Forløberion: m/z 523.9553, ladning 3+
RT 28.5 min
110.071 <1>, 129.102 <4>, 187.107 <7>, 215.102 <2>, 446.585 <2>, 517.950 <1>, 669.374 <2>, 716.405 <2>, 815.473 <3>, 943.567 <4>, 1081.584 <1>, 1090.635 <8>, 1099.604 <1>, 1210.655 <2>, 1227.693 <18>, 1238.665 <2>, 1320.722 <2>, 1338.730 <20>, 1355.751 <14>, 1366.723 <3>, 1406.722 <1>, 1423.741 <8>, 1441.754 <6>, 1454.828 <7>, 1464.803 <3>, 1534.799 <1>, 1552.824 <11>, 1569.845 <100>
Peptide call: DVQHFKVLRDGAGK
Reliability: 0.99
Next best: nothing close
Calculated monoisotopic mass: 1568.8423 Da | Intensity explained: 88% | Bonds covered: 10 of 13 | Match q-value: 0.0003 | Order not shown by the fragments: L8-D10, G11-A12
Annotated peaks: 110.071: imm H, 129.102: y1-H2O, 187.107: a2, 215.102: b2, 517.950: precursor-H2O+++, 669.374: y12-H2O++, 716.405: y7, 815.473: y8, 943.567: y9, 1090.635: y10, 1227.693: y11, 1238.665: b10, 1338.730: y12-NH3, 1355.751: y12, 1366.723: b12, 1406.722: b13-NH3, 1423.741: b13, 1454.828: y13, 1569.845: precursor

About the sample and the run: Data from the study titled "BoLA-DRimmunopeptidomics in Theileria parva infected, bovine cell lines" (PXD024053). The material is from Bos taurus. Take into account that no protease digestion was applied to these peptides.